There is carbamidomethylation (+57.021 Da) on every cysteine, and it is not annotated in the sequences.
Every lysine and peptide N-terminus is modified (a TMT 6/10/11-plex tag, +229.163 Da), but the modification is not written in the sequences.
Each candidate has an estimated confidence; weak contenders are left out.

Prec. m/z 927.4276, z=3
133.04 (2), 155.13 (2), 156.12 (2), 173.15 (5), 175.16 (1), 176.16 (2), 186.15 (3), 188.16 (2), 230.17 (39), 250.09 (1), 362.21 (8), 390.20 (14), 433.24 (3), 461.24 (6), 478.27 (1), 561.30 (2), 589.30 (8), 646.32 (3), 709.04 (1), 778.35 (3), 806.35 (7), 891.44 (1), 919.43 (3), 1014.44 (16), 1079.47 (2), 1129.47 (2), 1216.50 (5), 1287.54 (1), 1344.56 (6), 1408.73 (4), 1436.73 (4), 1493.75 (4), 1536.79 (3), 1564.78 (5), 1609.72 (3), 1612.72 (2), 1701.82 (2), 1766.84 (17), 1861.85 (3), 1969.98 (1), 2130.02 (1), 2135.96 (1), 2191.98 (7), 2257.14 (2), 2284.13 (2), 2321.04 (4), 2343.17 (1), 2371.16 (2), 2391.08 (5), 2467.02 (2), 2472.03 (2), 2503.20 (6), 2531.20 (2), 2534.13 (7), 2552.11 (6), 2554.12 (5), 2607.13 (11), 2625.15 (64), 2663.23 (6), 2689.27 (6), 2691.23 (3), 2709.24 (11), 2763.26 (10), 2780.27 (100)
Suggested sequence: CAQGCICKGASDKCSCCA
Assignment confidence: 0.99
Mods: only the fixed ones | Chemical formula: C100[13C]12H189N30[15N]3O36S6 | Error: -0.0 ppm | Matched intensity: 66% | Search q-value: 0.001 | Protein: Metallothionein-2 (MT2A, P02795) | Position in protein: 44-61 | Organism: Homo sapiens | Neutral mass: 2779.261 Da | Residues the ladder does not order: K13-C14
Fragment annotation:
2780.27	p
230.17	tag ion
1766.84	b12
1014.44	y6
390.20	b1
589.30	b3
362.21	a1
806.35	b5
2191.98	y15
461.24	b2
2663.23	a17
1344.56	y10
2503.20	a16
1216.50	y8
2391.08	y17
1564.78	b10
1408.73	a8
1436.73	b8
1493.75	b9
919.43	b6
778.35	a5
1536.79	a10
433.24	a2
2691.23	b17
646.32	b4
1861.85	y12
1079.47	b7
2371.16	b15
133.04	imm. C(cam)
561.30	a3
2531.20	b16
1129.47	y7
1701.82	y11
2284.13	b14
1287.54	y9
2343.17	a15
250.09	y2
891.44	a6

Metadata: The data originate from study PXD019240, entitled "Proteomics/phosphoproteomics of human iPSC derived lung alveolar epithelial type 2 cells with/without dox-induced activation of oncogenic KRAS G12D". This one is from Homo sapiens. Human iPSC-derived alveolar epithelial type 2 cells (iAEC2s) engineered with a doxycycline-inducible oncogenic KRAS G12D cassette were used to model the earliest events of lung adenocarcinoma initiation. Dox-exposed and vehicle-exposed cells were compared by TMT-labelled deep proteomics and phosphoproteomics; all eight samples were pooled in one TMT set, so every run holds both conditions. Protein cleavage by trypsin. For these measurements the instrument was Q Exactive HF-X. Charge deconvolution was applied to those fragments whose charge was readable.